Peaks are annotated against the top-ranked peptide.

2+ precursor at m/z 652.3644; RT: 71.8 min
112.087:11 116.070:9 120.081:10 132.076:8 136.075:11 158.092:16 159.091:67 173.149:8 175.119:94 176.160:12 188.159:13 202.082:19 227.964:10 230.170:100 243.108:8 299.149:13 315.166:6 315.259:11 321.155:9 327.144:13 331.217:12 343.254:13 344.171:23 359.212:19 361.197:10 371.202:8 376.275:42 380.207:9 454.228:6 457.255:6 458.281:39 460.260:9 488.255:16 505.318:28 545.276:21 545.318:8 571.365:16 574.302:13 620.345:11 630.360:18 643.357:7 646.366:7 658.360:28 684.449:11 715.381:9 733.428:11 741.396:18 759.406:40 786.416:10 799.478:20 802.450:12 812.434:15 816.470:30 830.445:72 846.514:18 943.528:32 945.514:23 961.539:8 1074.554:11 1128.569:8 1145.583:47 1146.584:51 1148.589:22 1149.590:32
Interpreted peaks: 175.12 y_1, 361.20 y_2, 545.32 y_4, 646.37 y_5, 816.47 y_7, 945.51 y_8, 359.21 b_1, 488.26 b_2, 545.28 b_3, 658.36 b_4, 759.41 b_5, 830.45 b_6, 943.53 b_7, 158.09 y_1-NH3, 344.17 y_2-NH3, 457.26 y_3-NH3, 741.40 b_5-H2O, 812.43 b_6-H2O, 331.22 a_1, 460.26 a_2, 630.36 a_4, 802.45 a_6, 643.36 parent-H2O++, 112.09 Imm-R-NH3, 159.09 Imm-W, 230.17 tag ion
Assignment: (tmt)-EEGLTALWR (99%)
Modifications: a TMT 6/10/11-plex tag on the N-terminus; Formula: C56[13C]4H95N14[15N]O17; Calculated mass: 1302.7135 Da; Precursor error: +0.6 ppm; Bonds covered: 8 of 8; Source protein: Mitochondrial 2-oxoglutarate/malate carrier protein (Dmel\CG1907, Q9VAJ9); Observed mass: 1302.714 Da

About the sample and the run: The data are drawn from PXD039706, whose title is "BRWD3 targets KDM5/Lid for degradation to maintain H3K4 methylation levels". The sample material stems from Drosophila melanogaster. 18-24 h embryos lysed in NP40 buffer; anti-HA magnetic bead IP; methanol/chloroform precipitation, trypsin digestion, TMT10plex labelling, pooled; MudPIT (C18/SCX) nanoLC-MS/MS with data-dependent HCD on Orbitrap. Recorded for this sample: material: embryos; time: 18-24 h after egg laying; extract: anti-HA immunoprecipitation; mixed conditions: BRWD3-HA IP and Oregon-R control IP, 3 replicates each. Protein cleavage by trypsin. Fragmentation by HCD; spectra measured on Orbitrap Fusion.